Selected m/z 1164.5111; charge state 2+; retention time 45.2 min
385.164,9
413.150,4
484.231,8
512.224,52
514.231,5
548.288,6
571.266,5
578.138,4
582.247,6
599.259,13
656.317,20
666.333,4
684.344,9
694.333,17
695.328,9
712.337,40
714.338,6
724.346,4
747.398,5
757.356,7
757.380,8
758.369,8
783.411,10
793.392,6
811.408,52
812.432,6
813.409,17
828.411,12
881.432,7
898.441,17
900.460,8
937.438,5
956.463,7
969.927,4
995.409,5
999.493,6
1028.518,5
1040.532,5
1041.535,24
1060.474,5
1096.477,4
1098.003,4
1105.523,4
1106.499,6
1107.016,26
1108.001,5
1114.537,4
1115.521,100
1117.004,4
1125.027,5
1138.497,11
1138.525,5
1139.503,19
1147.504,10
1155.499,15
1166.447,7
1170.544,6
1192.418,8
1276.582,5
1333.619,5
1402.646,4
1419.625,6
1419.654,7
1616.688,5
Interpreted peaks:
* 656.32 = y6
* 757.38 = y7
* 828.41 = y8
* 995.41 = y9
* 1616.69 = y16
* 512.22 = b5
* 599.26 = b6
* 712.34 = b7
* 811.41 = b8
* 898.44 = b9
* 1170.54 = b13
* 1333.62 = b14
* 1060.47 = y10-H3PO4
* 1419.63 = y15-H3PO4
* 694.33 = b7-H2O
* 793.39 = b8-H2O
* 937.44 = b10-H2O
* 1402.65 = b15-H3PO4
* 484.23 = a5
* 571.27 = a6
* 684.34 = a7
* 783.41 = a8
* 1115.52 = p-H3PO4²⁺
* 1155.50 = p-H2O²⁺
Candidate: HGSMVSLVSGASGYS[Phospho]ATSTSSFK
Conf.: strong
PTMs: phosphorylation on S15; Matched intensity: 58%; Bonds covered: 10 of 22; From protein: Ceramide transfer protein (CERT1, Q9Y5P4); Protein positions: 130-152; Species: Homo sapiens; Neutral mass: 2327.008 Da

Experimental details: The sample originates from Homo sapiens. The enzyme used for digestion was trypsin. The mass spectrometer used for acquisition was autoflex.